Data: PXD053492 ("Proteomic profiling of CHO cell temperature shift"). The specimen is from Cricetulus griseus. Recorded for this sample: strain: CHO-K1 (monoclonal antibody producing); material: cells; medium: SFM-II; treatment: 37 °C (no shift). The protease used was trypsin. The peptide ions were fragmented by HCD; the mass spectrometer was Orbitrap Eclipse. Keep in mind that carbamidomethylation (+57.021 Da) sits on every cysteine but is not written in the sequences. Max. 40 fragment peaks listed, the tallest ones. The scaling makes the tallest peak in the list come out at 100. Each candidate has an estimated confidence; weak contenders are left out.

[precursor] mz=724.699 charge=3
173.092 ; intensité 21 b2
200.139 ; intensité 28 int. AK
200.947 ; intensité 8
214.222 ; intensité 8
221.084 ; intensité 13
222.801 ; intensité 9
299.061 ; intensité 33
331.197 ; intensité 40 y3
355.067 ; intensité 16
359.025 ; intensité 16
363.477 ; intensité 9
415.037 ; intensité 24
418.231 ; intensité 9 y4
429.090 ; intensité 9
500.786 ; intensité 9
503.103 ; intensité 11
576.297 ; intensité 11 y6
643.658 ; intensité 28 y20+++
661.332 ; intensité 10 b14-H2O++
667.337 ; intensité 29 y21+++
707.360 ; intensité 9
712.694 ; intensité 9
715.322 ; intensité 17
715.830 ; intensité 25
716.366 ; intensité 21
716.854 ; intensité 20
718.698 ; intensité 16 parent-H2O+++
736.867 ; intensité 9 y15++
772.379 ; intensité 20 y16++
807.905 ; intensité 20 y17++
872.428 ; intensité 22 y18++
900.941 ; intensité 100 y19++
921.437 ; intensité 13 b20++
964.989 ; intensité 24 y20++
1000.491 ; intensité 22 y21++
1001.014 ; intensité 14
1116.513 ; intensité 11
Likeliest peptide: TAAKGEAAAERPGESAVASSPSK
Assignment confidence: good
Matched intensity: 59%
Species: Cricetulus griseus
Neutral mass: 2171.075 Da